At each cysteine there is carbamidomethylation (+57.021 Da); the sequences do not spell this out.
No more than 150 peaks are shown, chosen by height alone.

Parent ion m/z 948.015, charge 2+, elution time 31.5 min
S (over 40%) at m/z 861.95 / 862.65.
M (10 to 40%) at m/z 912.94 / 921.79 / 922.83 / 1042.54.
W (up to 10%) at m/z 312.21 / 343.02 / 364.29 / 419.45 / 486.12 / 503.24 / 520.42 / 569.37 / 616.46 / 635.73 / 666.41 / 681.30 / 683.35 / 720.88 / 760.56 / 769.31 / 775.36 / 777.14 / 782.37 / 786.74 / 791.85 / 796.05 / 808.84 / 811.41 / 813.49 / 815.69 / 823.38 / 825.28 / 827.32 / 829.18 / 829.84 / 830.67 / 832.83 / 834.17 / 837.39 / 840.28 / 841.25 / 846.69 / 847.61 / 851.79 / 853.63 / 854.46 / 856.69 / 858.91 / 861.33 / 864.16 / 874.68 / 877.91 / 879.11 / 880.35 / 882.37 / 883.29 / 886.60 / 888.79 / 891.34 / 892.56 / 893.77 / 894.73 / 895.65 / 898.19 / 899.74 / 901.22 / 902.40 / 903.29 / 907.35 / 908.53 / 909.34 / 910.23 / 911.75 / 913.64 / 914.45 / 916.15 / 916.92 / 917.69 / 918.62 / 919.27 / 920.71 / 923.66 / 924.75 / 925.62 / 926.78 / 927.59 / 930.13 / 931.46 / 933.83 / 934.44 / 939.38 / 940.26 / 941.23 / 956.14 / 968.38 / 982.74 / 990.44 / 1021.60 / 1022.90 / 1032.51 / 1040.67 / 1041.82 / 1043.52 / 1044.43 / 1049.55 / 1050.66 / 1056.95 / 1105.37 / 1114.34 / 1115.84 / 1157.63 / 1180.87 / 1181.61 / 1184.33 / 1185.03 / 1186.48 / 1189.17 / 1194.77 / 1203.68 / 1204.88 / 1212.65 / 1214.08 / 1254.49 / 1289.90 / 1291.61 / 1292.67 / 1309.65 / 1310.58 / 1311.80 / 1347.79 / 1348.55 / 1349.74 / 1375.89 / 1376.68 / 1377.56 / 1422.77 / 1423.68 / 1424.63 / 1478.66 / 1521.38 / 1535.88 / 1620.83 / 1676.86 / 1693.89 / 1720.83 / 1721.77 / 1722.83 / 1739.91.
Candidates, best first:
- GDAVLIQRPVYYPFTR (99%)
Formula: C89H135N23O23; Calculated mass: 1894.0101 Da; Explained intensity: 29%; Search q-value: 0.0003
Fragment annotation: 503.24 -> y4-NH3, 520.42 -> y4, 683.35 -> y5, 777.14 -> y12++, 853.63 -> b8, 854.46 -> b8 isotope, 861.95 -> y14++, 1042.54 -> y8, 1043.52 -> y8 isotope, 1049.55 -> b10, 1050.66 -> b10 isotope, 1181.61 -> y9-NH3, 1212.65 -> b11, 1309.65 -> y10-NH3, 1310.58 -> y10-NH3 isotope, 1375.89 -> b12, 1535.88 -> y12-NH3, 1720.83 -> b15, 1721.77 -> b15 isotope

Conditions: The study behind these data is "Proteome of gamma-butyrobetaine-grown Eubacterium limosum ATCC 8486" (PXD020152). The sample was sourced from Eubacterium limosum. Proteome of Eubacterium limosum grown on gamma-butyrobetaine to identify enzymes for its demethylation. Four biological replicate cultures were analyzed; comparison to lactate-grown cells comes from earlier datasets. Experimental condition: strain: ATCC 8486; genome: CP019962.1; material: cells; treatment: gamma-butyrobetaine as growth substrate; dose: 50 mM; medium: defined anaerobic low salt medium. Digestion protease: trypsin. Source instrument: Orbitrap Fusion. The fragment scans are low resolution (about ±0.5 m/z).